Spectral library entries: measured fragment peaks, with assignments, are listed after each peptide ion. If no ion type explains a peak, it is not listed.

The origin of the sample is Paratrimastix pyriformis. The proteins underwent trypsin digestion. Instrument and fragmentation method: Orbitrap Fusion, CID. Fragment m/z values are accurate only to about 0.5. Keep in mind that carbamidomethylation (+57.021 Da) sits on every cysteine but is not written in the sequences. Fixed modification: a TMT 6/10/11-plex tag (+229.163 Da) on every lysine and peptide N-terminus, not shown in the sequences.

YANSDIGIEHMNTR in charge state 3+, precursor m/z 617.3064
• 1192.63 <8> b9
• 1063.49 <7> b8
• 957.59 <30> y8
• 951.57 <7> b7 isotope
• 950.48 <40> b7
• 900.31 <6> y7
• 893.50 <23> b6
• 787.47 <61> y6
• 781.51 <11> b5 isotope
• 780.35 <88> b5
• 730.73 <7> b11^2
• 693.78 <17> y12^2
• 665.33 <21> b4 or b10^2
• 659.15 <9> y5 isotope
• 658.21 <43> y5
• 611.32 <13> p-H2O^3
• 596.81 <6> b9^2
• 535.82 <100> y9^2
• 526.84 <6> y9-H2O^2
• 521.25 <31> y4
• 479.23 <32> y8^2
• 475.75 <13> b7^2
• 464.25 <5> b2
• 450.77 <8> y7^2
• 394.29 <7> y6^2
• 329.61 <15> y5^2
Match confidence: 99%

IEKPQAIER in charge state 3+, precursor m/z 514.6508
• 713.57 <16> y6
• 695.41 <10> y6-H2O
• 684.67 <100> b8^2
• 619.95 <40> b7^2
• 600.44 <19> y8^2
• 563.43 <40> b6^2
• 535.94 <16> y7^2
• 527.95 <17> b5^2
• 473.19 <3> b2 isotope
• 472.26 <14> b2
• 415.41 <23> b3^2
• 343.27 <5> b1
• 175.18 <15> y1
Match confidence: 98%